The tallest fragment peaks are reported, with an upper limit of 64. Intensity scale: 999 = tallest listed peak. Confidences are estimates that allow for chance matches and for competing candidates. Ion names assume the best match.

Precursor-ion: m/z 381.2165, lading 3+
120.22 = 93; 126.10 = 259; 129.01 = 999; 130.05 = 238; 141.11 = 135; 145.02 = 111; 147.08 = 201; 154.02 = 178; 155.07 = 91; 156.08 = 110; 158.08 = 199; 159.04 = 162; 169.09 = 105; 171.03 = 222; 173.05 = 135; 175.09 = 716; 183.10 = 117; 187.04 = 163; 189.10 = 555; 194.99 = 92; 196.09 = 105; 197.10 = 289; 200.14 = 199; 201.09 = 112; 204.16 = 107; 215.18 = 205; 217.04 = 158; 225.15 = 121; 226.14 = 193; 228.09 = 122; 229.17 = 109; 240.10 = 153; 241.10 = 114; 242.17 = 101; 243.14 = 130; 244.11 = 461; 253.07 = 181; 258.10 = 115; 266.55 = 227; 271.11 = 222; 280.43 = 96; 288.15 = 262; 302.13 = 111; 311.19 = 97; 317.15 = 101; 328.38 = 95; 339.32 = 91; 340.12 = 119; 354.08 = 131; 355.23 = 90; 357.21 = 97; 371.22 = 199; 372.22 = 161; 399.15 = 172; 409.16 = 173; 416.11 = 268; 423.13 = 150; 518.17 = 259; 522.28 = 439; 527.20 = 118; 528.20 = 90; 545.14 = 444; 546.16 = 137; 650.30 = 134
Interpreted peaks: 175.09 y1 +R | 288.15 y2 +L | 545.14 y5 +EGA | 171.03 b1 +[Acetyl]-Q | 158.08 y1-NH3 | 271.11 y2-NH3 | 399.15 y4-NH3 | 546.16 y5 13C
Proposed peptide: [Acetyl]-QLKANEGALR, moderate, 70%; else QLK[Acetyl]ANEGALR, very weak, 30%
Precursor neutral mass: 1140.628 Da

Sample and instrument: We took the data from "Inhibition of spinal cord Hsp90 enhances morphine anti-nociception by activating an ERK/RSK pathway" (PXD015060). Organism: Mus musculus. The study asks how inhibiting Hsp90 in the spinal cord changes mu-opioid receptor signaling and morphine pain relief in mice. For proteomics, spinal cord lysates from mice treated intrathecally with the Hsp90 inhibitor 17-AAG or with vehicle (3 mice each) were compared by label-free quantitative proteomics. Conditions of this sample: material: spinal cord lysate; extract: SDS-PAGE gel slice, in-gel trypsin digest. Mass spectrometer: Orbitrap Fusion Lumos. MS2 resolution: low (0.5 m/z tolerance).